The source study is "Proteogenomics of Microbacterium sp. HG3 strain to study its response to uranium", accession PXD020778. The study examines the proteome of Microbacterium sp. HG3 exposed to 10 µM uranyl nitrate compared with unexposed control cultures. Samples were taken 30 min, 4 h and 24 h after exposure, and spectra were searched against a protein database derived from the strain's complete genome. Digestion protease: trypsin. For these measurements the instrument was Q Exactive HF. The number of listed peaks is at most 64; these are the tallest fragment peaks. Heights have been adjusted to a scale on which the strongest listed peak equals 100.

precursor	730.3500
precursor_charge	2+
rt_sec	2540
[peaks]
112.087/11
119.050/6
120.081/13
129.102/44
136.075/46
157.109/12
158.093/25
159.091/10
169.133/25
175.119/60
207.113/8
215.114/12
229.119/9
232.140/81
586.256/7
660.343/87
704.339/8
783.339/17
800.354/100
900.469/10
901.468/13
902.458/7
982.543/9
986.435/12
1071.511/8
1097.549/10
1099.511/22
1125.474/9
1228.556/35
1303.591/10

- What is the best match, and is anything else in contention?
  {"RGENEVDWIEGR": "99%"}

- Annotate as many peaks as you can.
  800.354	b7
660.343	y5
232.140	y2
175.119	y1
1228.556	b10
158.093	y1-NH3
1099.511	b9
986.435	b8
215.114	y2-NH3
157.109	y1-H2O
112.087	imm. R-NH3
159.091	imm. W
1303.591	y11
229.119	internal-EV
586.256	b5

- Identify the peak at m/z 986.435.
  At m/z 986.435: b8, corresponding to the first 8 residues (RGENEVDW), charge 1+.

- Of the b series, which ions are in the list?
  b5, b7, b8, b9 and b10.